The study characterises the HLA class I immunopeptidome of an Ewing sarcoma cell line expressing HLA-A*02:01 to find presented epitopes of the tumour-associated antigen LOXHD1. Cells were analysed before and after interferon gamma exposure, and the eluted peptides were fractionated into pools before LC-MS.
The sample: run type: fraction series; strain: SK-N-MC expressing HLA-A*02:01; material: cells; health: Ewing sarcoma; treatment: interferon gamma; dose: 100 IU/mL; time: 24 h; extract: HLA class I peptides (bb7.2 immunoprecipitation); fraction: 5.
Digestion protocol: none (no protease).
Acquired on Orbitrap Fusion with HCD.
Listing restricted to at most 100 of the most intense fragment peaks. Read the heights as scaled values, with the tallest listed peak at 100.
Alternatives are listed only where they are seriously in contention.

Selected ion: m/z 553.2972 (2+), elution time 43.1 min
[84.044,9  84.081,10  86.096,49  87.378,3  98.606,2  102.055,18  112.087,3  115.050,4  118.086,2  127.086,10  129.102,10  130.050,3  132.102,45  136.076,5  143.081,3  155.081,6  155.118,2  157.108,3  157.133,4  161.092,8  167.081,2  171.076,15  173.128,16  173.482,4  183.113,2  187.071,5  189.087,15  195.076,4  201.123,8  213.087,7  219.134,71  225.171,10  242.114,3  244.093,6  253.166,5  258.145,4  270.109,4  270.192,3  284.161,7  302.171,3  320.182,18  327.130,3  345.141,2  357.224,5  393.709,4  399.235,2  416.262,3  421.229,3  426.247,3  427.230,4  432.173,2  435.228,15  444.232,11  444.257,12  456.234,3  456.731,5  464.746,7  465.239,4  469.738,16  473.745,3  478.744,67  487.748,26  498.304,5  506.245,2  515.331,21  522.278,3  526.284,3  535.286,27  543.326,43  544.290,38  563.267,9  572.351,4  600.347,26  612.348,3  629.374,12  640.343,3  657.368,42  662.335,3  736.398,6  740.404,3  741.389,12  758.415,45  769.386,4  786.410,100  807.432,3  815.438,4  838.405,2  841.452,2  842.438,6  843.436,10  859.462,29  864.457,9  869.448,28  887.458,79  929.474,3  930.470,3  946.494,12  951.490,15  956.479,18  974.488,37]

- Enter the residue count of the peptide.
  11 residues.

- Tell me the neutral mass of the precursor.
  Applying (m/z − 1.00728) × 2 yields 1104.580 Da.

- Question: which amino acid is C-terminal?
  L/I, leucine or isoleucine.

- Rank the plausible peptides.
  RLSSVGGETSL (prob. 99%)

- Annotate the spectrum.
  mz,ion
786.410,b8
887.458,b9
219.134,y2
478.744,b10-H2O(2+)
86.096,L/I immonium
758.415,a8
132.102,y1
543.326,b5
657.368,b7
544.290,prec-H2O(2+)
974.488,b10
859.462,a9
869.448,b9-H2O
600.347,b6
487.748,b10(2+)
515.331,a5
956.479,b10-H2O
102.055,E immonium
320.182,y3
435.228,b9-H2O(2+)
171.076,int(TS-H2O)
189.087,int(TS)
946.494,a10
444.257,b4
629.374,a7
444.232,b9(2+)
84.044,E-H2O immonium
563.267,y6
201.123,y2-H2O
161.092,int(TS-CO)
244.093,int(GGE)
187.071,int(GE)
357.224,b3
253.166,b2-NH3
572.351,a6
393.709,b8(2+)
769.386,b8-NH3
115.050,int(GG)
427.230,b4-NH3
302.171,y3-H2O
426.247,b4-H2O
112.087,R-NH3 immonium
416.262,a4
662.335,y7
270.192,b2
640.343,b7-NH3
345.141,int(GGET)
506.245,y5